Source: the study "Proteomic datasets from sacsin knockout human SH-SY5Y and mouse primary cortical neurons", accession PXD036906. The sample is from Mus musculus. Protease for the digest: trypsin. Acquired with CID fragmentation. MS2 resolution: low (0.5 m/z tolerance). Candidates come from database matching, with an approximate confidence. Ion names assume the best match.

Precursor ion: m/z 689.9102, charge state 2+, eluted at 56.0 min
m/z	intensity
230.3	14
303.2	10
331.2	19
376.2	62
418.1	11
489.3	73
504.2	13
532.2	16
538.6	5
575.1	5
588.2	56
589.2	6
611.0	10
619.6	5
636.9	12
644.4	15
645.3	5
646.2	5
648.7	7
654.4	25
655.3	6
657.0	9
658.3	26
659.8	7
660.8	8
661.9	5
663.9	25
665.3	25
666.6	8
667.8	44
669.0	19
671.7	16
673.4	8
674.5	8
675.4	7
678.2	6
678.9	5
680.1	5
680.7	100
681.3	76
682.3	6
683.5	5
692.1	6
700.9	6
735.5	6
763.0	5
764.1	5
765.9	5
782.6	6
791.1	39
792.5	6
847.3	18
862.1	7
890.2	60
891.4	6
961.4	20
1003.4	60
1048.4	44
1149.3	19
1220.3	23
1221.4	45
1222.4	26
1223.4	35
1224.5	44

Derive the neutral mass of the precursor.
1377.806 Da = 2 × (m/z − 1.00728).

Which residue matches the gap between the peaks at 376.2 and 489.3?
The interval measures 113.1 and matches leucine or isoleucine (L/I), residue mass 113.1.

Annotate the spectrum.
[(376.2, "y1"), (489.3, "y2"), (588.2, "y3"), (847.3, "y5"), (961.4, "y6"), (1048.4, "y7"), (331.2, "b1"), (418.1, "b2"), (532.2, "b3"), (692.1, "b4"), (791.1, "b5"), (890.2, "b6"), (1003.4, "b7"), (303.2, "a1"), (504.2, "a3"), (680.7, "prec-H2O^2"), (589.2, "y3 isotope")]

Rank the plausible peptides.
[+229.1629]-TSNC[+57.0215]VVLK[+229.1629] (prob. 99%)

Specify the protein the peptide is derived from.
Mitochondrial translation release factor in rescue (Mtrfr, Q80VP5), residues 81 to 88.